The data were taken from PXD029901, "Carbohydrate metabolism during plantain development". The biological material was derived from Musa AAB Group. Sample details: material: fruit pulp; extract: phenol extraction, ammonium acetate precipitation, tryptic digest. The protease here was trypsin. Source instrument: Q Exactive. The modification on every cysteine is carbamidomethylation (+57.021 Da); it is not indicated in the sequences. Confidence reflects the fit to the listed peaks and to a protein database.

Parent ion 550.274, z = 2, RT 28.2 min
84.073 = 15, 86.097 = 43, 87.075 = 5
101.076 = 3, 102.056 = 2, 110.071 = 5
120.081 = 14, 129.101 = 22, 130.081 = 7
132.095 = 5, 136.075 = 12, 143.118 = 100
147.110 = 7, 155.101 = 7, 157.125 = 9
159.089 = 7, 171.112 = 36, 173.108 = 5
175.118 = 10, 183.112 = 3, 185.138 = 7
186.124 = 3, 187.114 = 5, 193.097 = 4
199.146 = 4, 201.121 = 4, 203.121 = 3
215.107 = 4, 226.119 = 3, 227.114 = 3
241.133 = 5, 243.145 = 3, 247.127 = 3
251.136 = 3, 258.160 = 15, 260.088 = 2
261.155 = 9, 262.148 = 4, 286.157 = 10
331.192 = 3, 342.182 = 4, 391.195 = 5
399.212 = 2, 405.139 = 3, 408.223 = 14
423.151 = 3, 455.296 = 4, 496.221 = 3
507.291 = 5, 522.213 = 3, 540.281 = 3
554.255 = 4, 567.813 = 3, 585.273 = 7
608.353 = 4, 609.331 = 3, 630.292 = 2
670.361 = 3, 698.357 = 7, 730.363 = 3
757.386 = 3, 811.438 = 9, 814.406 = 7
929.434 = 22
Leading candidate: AVDGSYVFNK
P(correct): 0.99
Lower-ranked matches: none
Mods: none
Formula: C50H74N12O16
Matched intensity: 49%
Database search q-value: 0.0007
Measured neutral mass: 1098.533 Da
Order not shown by the fragments: A1-V2, S5-Y6
Ions assigned: 120.081 (immonium F), 129.101 (y1-H2O), 136.075 (immonium Y), 143.118 (a2), 147.110 (y1), 171.112 (b2), 243.145 (y2-H2O), 260.088 (internal DGS), 261.155 (y2), 391.195 (y3-NH3), 408.223 (y3), 423.151 (internal DGSY), 507.291 (y4), 757.386 (y6), 814.406 (y7), 929.434 (y8)